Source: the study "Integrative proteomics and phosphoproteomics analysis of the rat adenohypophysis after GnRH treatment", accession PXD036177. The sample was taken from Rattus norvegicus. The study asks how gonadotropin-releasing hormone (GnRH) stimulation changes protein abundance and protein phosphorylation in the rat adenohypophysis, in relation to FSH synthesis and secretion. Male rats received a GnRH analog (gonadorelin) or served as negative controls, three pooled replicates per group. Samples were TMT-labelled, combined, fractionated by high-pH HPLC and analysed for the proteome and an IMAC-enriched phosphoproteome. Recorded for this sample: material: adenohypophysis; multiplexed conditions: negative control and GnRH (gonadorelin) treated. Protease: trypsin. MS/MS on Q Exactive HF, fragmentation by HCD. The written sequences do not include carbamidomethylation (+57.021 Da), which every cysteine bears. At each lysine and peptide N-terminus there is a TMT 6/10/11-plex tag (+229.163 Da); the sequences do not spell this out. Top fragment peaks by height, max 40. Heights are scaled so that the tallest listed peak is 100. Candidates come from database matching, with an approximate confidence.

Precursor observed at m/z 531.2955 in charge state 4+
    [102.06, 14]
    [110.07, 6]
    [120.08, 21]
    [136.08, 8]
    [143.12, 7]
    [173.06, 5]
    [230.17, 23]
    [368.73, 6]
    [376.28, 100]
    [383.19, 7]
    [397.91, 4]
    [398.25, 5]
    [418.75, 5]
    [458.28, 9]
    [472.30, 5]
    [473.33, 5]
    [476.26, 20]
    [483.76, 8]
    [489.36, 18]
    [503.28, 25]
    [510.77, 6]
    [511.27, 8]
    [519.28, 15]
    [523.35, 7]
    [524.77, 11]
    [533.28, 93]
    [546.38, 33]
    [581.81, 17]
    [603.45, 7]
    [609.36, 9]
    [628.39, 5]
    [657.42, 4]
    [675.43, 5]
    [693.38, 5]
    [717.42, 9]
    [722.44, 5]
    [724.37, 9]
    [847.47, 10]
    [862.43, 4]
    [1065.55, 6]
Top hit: ELHLNDNPLGDEGLK
ID confidence: 99%
PTMs: only the fixed ones
Theoretical neutral mass: 2121.1472 Da
Measured neutral mass: 2121.153 Da
Annotation: 376.28 (y1), 489.36 (y2), 546.38 (y3), 675.43 (y4), 847.47 (y6), 472.30 (b2), 609.36 (b3), 722.44 (b4), 418.75 (b5++), 476.26 (b6++), 1065.55 (b7), 533.28 (b7++), 581.81 (b8++), 724.37 (b11++), 657.42 (y4-H2O), 524.77 (b7-NH3++), 173.06 (GD internal), 383.19 (PLGD internal), 102.06 (E immonium), 110.07 (H immonium), 230.17 (tag ion)